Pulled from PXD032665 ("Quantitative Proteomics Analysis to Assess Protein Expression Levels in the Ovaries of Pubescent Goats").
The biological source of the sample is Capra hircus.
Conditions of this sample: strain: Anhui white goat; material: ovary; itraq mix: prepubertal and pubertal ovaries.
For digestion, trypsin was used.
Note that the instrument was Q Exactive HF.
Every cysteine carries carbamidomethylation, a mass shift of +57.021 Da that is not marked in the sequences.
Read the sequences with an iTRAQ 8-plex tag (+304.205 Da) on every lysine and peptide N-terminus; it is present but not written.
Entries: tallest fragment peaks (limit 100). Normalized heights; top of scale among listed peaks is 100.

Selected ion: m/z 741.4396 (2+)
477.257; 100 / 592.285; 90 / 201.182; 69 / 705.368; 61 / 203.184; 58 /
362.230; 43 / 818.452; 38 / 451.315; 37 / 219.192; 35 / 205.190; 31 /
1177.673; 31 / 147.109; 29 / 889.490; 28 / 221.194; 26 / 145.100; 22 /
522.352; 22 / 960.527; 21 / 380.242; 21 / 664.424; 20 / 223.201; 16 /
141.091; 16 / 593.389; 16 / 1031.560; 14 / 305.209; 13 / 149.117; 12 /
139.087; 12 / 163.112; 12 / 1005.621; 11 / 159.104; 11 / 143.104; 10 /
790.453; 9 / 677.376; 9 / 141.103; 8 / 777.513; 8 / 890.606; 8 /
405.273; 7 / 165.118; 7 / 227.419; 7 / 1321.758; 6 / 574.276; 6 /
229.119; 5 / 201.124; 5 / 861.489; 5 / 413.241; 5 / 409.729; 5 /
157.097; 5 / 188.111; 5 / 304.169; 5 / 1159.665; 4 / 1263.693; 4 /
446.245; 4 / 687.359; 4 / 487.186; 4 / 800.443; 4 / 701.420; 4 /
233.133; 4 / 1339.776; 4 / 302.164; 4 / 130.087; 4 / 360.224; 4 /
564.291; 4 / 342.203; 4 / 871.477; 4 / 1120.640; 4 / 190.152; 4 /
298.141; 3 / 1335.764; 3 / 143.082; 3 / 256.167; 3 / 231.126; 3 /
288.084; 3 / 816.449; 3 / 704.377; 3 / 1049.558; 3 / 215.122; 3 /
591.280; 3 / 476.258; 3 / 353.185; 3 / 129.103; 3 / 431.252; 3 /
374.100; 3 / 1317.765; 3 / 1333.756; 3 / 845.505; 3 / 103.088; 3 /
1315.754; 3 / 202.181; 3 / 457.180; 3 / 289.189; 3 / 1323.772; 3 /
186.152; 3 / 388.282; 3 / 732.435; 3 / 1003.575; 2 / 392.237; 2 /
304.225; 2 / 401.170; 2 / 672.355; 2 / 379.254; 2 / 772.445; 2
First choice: GN(deam)DIIAAAK (confidence 99%)
Modified residues: deamidation on N2; Error: -4.3 ppm; Backbone bonds with an ion: 8 of 8; Order taken from the database: none
Fragment assignments:
477.257 b2
592.285 b3
705.368 b4
362.230 b1
818.452 b5
451.315 y1
889.490 b6
522.352 y2
960.527 b7
664.424 y4
593.389 y3
1031.560 b8
305.209 whole tag
1005.621 y7
790.453 a5
677.376 a4
777.513 y5
890.606 y6
574.276 b3-H2O
229.119 internal-DI
201.124 internal-DI-CO
861.489 a6
687.359 b4-H2O
800.443 b5-H2O
564.291 a3
342.203 internal-DII
871.477 b6-H2O
1120.640 y8
143.082 internal-AA
256.167 internal-IAA
732.435 p-H2O^2